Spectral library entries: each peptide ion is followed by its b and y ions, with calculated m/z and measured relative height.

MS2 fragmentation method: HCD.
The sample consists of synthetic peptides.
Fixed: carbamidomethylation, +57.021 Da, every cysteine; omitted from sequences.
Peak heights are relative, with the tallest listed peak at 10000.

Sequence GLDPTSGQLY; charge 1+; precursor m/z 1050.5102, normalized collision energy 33
171.1128: 3552 <b2>
182.0812: 1865 <y1>
286.1397: 5410 <b3>
295.1652: 1951 <y2>
383.1925: 676 <b4>
423.2238: 1027 <y3>
484.2402: 828 <b5>
567.2773: 1892 <y5>
571.2722: 3267 <b6>
628.2937: 3218 <b7>
756.3522: 10000 <b8>
765.3777: 9741 <y7>
869.4363: 5977 <b9>
880.4047: 783 <y8>

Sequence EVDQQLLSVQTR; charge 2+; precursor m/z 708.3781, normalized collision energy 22
175.1190: 457 <y1>
229.1183: 850 <b2>
276.1666: 1327 <y2>
344.1452: 301 <b3>
404.2252: 3792 <y3>
408.7505: 28 <y7 2+>
472.2038: 717 <b4>
472.7798: 221 <y8 2+>
503.2936: 2419 <y4>
536.8091: 612 <y9 2+>
590.3256: 10000 <y5>
594.3226: 1030 <y10 2+>
600.2624: 1505 <b5>
643.8568: 133 <y11 2+>
703.4097: 7158 <y6>
713.3464: 2020 <b6>
816.4938: 4590 <y7>
826.4305: 1699 <b7>
913.4625: 383 <b8>
944.5524: 2291 <y8>
1012.5309: 282 <b9>
1072.6110: 395 <y9>
1140.5895: 165 <b10>
1187.6378: 1179 <y10>
1241.6372: 42 <b11>

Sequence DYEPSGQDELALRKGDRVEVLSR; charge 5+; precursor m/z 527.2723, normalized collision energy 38
175.1190: 10000 <y1>
262.1510: 483 <y2>
279.0975: 3877 <b2>
375.2350: 406 <y3>
408.1401: 1344 <b3>
429.7614: 3752 <y7 2+>
474.3035: 1091 <y4>
476.6196: 870 <y12 3+>
500.2986: 4106 <y13 3+>
515.7856: 1009 <y9 2+>
537.9933: 5625 <y14 3+>
579.8331: 955 <y10 2+>
581.0075: 7334 <y15 3+>
603.3461: 576 <y5>
619.3498: 9155 <y16 3+>
662.0360: 1719 <y17 3+>
681.0432: 4910 <y18 3+>
702.4145: 1083 <y6>
710.0538: 7876 <y19 3+>

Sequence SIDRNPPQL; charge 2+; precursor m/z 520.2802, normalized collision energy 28
132.1019: 1154 <y1>
201.1234: 1537 <b2>
260.1605: 180 <y2>
293.6508: 422 <b5 2+>
316.1503: 205 <b3>
342.1772: 2030 <b6 2+>
357.2133: 1870 <y3>
390.7036: 2346 <b7 2+>
454.2660: 3535 <y4>
454.7329: 2542 <b8 2+>
472.2514: 1125 <b4>
476.7642: 74 <y8 2+>
568.3090: 259 <y5>
586.2944: 10000 <b5>
683.3471: 2568 <b6>
724.4100: 448 <y6>
780.3999: 157 <b7>
839.4370: 4753 <y7>
908.4584: 2712 <b8>

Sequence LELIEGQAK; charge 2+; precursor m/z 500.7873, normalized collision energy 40
147.1128: 5176 <y1>
218.1499: 1971 <y2>
243.1339: 10000 <b2>
346.2085: 358 <y3>
356.2180: 1002 <b3>
403.2299: 4192 <y4>
532.2725: 4446 <y5>
645.3566: 2871 <y6>
758.4407: 2505 <y7>
887.4833: 690 <y8>

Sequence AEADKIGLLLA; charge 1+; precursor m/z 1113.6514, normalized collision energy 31
201.0870: 2773 <b2>
272.1241: 1230 <b3>
387.1510: 3604 <b4>
515.2460: 3162 <b5>
628.3301: 10000 <b6>
685.3515: 4629 <b7>
798.4356: 7998 <b8>
911.5197: 7607 <b9>
1024.6038: 3386 <b10>

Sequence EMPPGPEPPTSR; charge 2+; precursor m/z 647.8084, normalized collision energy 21
261.0904: 188 <b2>
262.1510: 12 <y2>
358.1431: 74 <b3>
392.2034: 14 <y7 2+>
455.1959: 29 <b4>
469.2405: 32 <y9 2+>
512.2173: 50 <b5>
517.7669: 10000 <y10 2+>
557.3042: 355 <y5>
583.2872: 46 <y11 2+>
738.3127: 40 <b7>
783.3995: 192 <y7>
840.4210: 90 <y8>
937.4738: 472 <y9>
1034.5265: 172 <y10>

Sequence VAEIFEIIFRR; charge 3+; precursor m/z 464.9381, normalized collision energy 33
171.1128: 1870 <b2>
175.1190: 835 <y1>
296.1899: 78 <y4 2+>
300.1554: 527 <b3>
331.2201: 55 <y2>
352.7319: 665 <y5 2+>
417.2532: 466 <y6 2+>
478.2885: 191 <y3>
490.7874: 2544 <y7 2+>
547.3295: 3364 <y8 2+>
591.3726: 197 <y4>
611.8508: 9116 <y9 2+>
647.3693: 10000 <y10 2+>
704.4566: 180 <y5>
833.4992: 159 <y6>
980.5676: 117 <y7>

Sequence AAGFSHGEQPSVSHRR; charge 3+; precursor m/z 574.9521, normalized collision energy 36
143.0815: 1995 <b2>
175.1190: 3037 <y1>
200.1030: 1902 <b3>
234.6431: 202 <y3 2+>
419.7357: 916 <y7 2+>
483.7650: 1565 <y8 2+>
548.2863: 1004 <y9 2+>
555.3110: 530 <y4>
571.2623: 197 <b6>
576.7971: 10000 <y10 2+>
645.3265: 5972 <y11 2+>
688.8425: 7773 <y12 2+>
762.3767: 1161 <y13 2+>
790.8875: 5586 <y14 2+>
826.4060: 1046 <y15 2+>
838.4642: 867 <y7>
885.3849: 318 <b9>
1152.5868: 275 <y10>

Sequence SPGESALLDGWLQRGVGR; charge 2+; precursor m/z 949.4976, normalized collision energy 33
175.1190: 1188 <y1>
185.0921: 415 <b2>
232.1404: 230 <y2>
242.1135: 344 <b3>
371.1561: 1517 <b4>
388.2303: 1449 <y4>
458.1881: 294 <b5>
514.7911: 10000 <y9 2+>
529.2253: 1074 <b6>
642.3093: 1840 <b7>
685.3886: 333 <y12 2+>
720.9072: 719 <y13 2+>
755.3934: 833 <b8>
764.4232: 3010 <y14 2+>
857.4552: 3127 <y16 2+>
870.4203: 4661 <b9>
905.9816: 1075 <y17 2+>
1028.5748: 9160 <y9>
1143.6018: 316 <y10>
1256.6858: 307 <y11>
1510.7649: 339 <b14>

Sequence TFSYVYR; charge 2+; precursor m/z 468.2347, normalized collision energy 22
175.1190: 125 <y1>
249.1234: 2644 <b2>
300.6606: 21 <y4 2+>
336.1554: 381 <b3>
338.1823: 341 <y2>
344.1767: 85 <y5 2+>
417.7109: 250 <y6 2+>
437.2507: 695 <y3>
499.2187: 37 <b4>
598.2871: 22 <b5>
600.3140: 1203 <y4>
687.3461: 10000 <y5>
834.4145: 386 <y6>

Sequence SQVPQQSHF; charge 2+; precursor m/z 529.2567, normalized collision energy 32
216.0979: 10000 <b2>
303.1452: 739 <y2>
315.1663: 1073 <b3>
372.1772: 1475 <y6 2+>
390.1772: 498 <y3>
421.7114: 293 <y7 2+>
518.2358: 503 <y4>
540.2776: 146 <b5>
646.2944: 355 <y5>
743.3471: 8047 <y6>
842.4155: 1699 <y7>